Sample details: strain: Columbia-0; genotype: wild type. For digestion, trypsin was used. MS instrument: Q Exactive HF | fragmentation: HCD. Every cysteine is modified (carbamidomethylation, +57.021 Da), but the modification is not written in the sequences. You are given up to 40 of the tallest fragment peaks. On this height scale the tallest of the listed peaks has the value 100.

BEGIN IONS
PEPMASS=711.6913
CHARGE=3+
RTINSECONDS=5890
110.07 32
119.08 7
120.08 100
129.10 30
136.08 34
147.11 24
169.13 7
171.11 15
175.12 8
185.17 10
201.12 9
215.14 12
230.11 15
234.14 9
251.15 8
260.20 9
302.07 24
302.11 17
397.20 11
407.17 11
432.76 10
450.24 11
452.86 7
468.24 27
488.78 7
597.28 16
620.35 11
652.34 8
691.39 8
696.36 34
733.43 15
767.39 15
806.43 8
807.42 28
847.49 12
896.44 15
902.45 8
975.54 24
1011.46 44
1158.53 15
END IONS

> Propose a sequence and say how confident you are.
#1 LGAAHLGLNQFDEAVEAYSK, 99%

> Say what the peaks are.
120.08: imm. F, 1011.46: y9, 696.36: y6, 136.08: imm. Y, 110.07: imm. H, 129.10: y1-18, 468.24: y4, 147.11: y1, 975.54: b10, 597.28: y5, 171.11: b2, 767.39: y7, 1158.53: y10, 733.43: b8, 896.44: y8, 847.49: b9, 620.35: b7, 450.24: b5, 397.20: y3, 234.14: y2, 902.45: y16-17^2, 251.15: HL internal

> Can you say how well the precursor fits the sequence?
The theoretical value, m/z 711.6919, yields a relative error of -0.8 ppm.

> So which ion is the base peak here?
It is imm. F at m/z 120.08: the immonium ion of phenylalanine.

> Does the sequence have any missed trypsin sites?
Count: 0.

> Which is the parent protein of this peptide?
Hsp70-Hsp90 organizing protein 2 (HOP2, Q5XEP2), residues 76 to 95; number of other genes with the same peptide: 2.